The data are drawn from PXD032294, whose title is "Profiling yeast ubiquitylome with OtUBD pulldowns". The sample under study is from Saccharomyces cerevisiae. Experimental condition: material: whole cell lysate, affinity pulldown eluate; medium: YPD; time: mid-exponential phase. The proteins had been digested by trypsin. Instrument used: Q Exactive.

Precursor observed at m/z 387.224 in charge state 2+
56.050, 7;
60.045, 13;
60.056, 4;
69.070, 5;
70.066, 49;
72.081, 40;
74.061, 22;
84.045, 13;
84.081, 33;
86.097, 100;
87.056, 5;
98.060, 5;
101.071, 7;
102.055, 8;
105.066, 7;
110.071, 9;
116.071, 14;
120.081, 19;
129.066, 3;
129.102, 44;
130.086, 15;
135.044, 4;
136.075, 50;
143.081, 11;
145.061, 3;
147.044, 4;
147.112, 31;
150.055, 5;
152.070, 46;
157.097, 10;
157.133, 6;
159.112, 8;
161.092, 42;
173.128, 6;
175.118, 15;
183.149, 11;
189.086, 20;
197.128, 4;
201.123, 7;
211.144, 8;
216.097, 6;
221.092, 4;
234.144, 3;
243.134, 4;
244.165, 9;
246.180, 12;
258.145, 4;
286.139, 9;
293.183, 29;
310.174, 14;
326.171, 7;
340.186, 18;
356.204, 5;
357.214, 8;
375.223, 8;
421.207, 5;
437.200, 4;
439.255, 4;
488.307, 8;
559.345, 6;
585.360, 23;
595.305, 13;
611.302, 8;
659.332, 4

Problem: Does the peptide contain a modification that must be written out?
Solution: No.

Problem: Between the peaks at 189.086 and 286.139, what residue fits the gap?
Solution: The step is 97.053; proline (P) has residue mass 97.053 and matches it.

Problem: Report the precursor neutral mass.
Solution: It is 772.433 Da, since (m/z − 1.00728) × 2 gives that value.

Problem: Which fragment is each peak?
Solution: y1+ at 147.112, y2+ at 246.180, y3+ at 375.223, y4+ at 488.307, y5+ at 585.360, y5++ at 293.183, b2+ at 189.086, b3+ at 286.139, y1-H2O+ at 129.102, y1-NH3+ at 130.086, y3-H2O+ at 357.214, a1+ at 74.061, a2+ at 161.092, a3+ at 258.145, int(PI-CO) at 183.149, int(PI) at 211.144, int(IE) at 243.134, int(PIE) at 340.186, int(PIEV) at 439.255, Imm-S at 60.045, Imm-P at 70.066, Imm-V at 72.081, Imm-E-H2O at 84.045, Imm-K-NH3 at 84.081, Imm-L/I at 86.097, Imm-E at 102.055

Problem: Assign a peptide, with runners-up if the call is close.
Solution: TSPIEVK
Reliability: very high

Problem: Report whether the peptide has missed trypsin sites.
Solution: Missed sites: 0.